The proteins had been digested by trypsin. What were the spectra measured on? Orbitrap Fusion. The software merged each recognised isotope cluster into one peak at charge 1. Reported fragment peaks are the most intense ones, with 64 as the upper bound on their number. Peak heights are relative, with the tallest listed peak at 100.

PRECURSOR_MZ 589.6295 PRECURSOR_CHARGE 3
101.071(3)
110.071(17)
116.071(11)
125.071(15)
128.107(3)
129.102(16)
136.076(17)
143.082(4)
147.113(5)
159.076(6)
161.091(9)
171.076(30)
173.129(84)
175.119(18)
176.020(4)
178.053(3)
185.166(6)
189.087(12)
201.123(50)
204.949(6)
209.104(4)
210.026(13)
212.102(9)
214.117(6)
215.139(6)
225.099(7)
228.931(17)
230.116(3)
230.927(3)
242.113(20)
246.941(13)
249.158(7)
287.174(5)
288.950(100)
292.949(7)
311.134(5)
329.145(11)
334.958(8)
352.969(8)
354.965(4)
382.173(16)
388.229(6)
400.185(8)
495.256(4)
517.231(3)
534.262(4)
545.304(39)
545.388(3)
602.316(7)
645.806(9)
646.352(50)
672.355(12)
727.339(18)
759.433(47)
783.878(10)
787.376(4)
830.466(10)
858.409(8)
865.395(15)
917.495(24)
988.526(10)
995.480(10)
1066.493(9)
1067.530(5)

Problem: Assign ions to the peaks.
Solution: 175.119 is y(1), 388.229 is y(4), 672.355 is y(6), 787.376 is y(7), 858.409 is y(8), 995.480 is y(9), 645.806 is y(12)²⁺, 727.339 is y(13)²⁺, 783.878 is y(14)²⁺, 201.123 is b(2), 173.129 is a(2), 214.117 is GGV internal, 110.071 is imm. H, 136.076 is imm. Y

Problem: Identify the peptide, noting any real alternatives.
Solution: TVIYSHAHADHFGGVR [99%]